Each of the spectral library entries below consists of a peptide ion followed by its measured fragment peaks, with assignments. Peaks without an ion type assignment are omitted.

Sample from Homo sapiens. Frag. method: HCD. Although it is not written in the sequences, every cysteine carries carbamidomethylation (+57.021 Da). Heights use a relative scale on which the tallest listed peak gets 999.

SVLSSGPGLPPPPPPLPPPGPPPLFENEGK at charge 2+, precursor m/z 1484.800
447.220=29 [y4], 502.304=41 [internal PPPPL], 513.267=12 [b6-H2O], 531.278=14 [b6], 576.258=22 [y5]
667.341=40 [b8-H2O], 685.353=41 [b8], 723.341=17 [y6], 770.443=82 [a9], 780.427=231 [b9-H2O]
798.438=438 [b9], 877.481=23 [b10-H2O], 891.979=21 [y17(2+)], 895.492=59 [b10], 940.506=14 [y18(2+)]
989.031=284 [y19(2+)], 992.545=42 [b11], 1030.533=16 [y9], 1037.563=32 [y20(2+)], 1077.573=10 [y21-NH3(2+)]
1086.084=999 [y21(2+)], 1089.595=43 [b12], 1127.571=54 [y10], 1186.649=26 [b13], 1219.671=39 [y24(2+)]
1281.655=26 [y12], 1291.689=16 [y26(2+)], 1378.706=41 [y13], 1475.760=253 [y14], 1493.839=114 [b16]
1590.891=15 [b17], 1782.944=13 [y17], 1879.992=25 [y18], 1977.074=39 [y19], 2074.116=30 [y20]
2171.148=182 [y21]
ID confidence: 99%

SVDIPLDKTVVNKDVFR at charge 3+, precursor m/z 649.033
120.081=161 [F immonium], 159.113=874 [a2], 175.119=71 [y1], 183.149=103 [internal IP-CO], 187.108=330 [b2]
201.123=210 [internal TV], 211.144=55 [internal IP], 229.119=50 [internal DI], 244.130=61 [internal DK], 302.135=780 [b3]
326.171=102 [internal DIP], 421.257=100 [y3], 454.264=89 [internal PLDK], 480.265=51 [y8-NH3(2+)], 536.282=69 [y4]
603.353=84 [y10(2+)], 660.869=80 [y11(2+)], 661.370=82 [y11(2+) iso1], 717.410=77 [y12(2+)], 756.934=57 [y13-H2O(2+)]
757.427=91 [y13-NH3(2+)], 765.936=999 [y13(2+)], 778.421=134 [y6], 822.480=100 [y14(2+)], 877.491=134 [y7]
879.990=261 [y15(2+)], 880.491=340 [y15(2+) iso1], 976.559=85 [y8], 1077.605=169 [y9]
ID confidence: 99%

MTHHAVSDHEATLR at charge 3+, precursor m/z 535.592
104.053=46 [M immonium], 110.072=999 [H immonium], 158.093=37 [y1-NH3], 175.119=127 [y1], 181.109=57 [internal HA-CO]
205.101=18 [a2], 209.103=138 [internal HA], 221.103=29 [internal TH-H2O], 239.114=88 [internal TH], 249.099=27 [internal HE-H2O]
267.109=31 [internal HE], 275.125=72 [internal HH], 308.172=13 [internal HAV], 352.144=31 [b3-H2O], 363.698=44 [y6(2+)]
370.154=49 [b3], 389.251=36 [y3], 421.210=13 [y7(2+)], 460.288=180 [y4], 464.728=36 [y8(2+)]
508.722=29 [b9(2+)], 514.265=15 [y9(2+)], 549.781=39 [y10(2+)], 571.320=39 [y5-H2O], 589.331=178 [y5]
609.306=13 [y11-H2O(2+)], 618.312=58 [y11(2+)], 726.388=83 [y6], 879.376=41 [b8], 928.448=95 [y8]
1027.518=63 [y9], 1098.558=68 [y10]
ID confidence: 99%

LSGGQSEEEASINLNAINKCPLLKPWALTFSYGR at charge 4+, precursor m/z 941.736
101.072=128 [Q immonium], 120.081=142 [F immonium], 136.076=87 [Y immonium], 173.129=356 [a2], 186.087=113 [internal GQ]
201.124=305 [b2], 228.135=91 [internal IN], 240.135=108 [b3-H2O], 243.110=102 [internal GGQ], 315.167=98 [b4]
330.141=221 [internal SGGQ], 426.201=99 [b5-NH3], 443.225=203 [b5], 599.306=331 [y10(2+)], 641.286=109 [b7-H2O]
663.352=97 [y11(2+)], 663.858=106 [y11(2+) iso1], 730.354=146 [y6], 843.445=136 [y7], 914.475=230 [y8]
937.472=265 [precursor-NH3(4+)], 937.720=247 [precursor-NH3(4+) iso1], 949.849=177 [y25(3+)], 992.873=155 [y26(3+)], 1026.049=123 [y17(2+)]
1026.556=189 [y17(2+) iso1], 1035.873=163 [y27(3+)], 1057.436=107 [b11-H2O], 1082.591=111 [y18(2+)], 1100.554=118 [y9]
1107.903=349 [y29(3+)], 1175.130=170 [y20(2+)], 1188.597=158 [y32(3+)], 1197.607=999 [y10], 1288.705=153 [y22(2+)]
1325.689=118 [y11]
ID confidence: 99%

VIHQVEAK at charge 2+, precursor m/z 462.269
110.072=550 [H immonium], 129.103=305 [y1-H2O], 130.086=235 [y1-NH3], 147.113=277 [y1], 185.165=504 [a2]
200.139=49 [y2-H2O], 213.160=41 [b2], 218.150=423 [y2], 228.135=45 [internal QV], 266.125=387 [internal HQ]
329.183=50 [y3-H2O], 347.186=78 [y3], 350.218=234 [b3], 356.193=999 [y6(2+)], 365.194=53 [internal HQV]
379.206=47 [internal IHQ], 412.735=187 [y7(2+)], 446.262=142 [y4], 478.275=65 [b4], 494.235=286 [internal HQVE]
556.310=159 [y5-H2O], 574.319=239 [y5], 706.387=47 [b6], 711.376=877 [y6]
ID confidence: 99%